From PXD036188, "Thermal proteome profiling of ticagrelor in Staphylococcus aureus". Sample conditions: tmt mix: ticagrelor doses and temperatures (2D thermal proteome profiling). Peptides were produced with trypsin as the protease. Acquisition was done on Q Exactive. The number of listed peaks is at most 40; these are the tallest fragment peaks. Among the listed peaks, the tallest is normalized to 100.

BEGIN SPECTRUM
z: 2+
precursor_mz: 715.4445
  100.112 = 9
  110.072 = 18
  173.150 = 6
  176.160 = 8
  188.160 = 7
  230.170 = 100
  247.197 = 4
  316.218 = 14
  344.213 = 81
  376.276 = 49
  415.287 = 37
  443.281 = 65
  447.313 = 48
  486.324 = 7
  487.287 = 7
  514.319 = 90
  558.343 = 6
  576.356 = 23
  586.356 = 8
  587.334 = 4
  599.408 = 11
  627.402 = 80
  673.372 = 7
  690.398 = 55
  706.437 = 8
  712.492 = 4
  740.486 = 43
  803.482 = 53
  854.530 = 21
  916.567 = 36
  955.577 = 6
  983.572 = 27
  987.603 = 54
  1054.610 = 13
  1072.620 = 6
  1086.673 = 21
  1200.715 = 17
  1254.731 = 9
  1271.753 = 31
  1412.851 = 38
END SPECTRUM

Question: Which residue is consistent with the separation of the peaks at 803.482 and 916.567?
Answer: The step is 113.085; leucine or isoleucine (L/I) has residue mass 113.084 and matches it.

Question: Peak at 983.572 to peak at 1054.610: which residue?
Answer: The distance between the peaks is 71.038, which fits the residue mass of alanine (A), 71.037.

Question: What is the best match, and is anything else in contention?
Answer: (tmt)-NVALLNEAK(tmt) [99%]

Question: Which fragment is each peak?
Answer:
230.170	tag ion
316.218	a1
344.213	b1
376.276	y1
415.287	a2
443.281	b2
447.313	y2
486.324	a3
514.319	b3
558.343	y3-H2O
576.356	y3
599.408	a4
627.402	b4
673.372	y4-NH3
690.398	y4
706.437	p-H2O^2+
712.492	a5
740.486	b5
803.482	y5
854.530	b6
916.567	y6
955.577	a7
983.572	b7
987.603	y7
1054.610	b8
1086.673	y8

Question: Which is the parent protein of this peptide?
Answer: 5'-nucleotidase (QU38_11230, A0AA40MHX8), residues 60 to 68; it is shared, with other genes numbering 13.

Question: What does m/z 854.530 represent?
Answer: m/z 854.530, ion b6, the first 6 residues (NVALLN), charge 1+.

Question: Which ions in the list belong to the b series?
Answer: b1, b2, b3, b4, b5, b6, b7 and b8.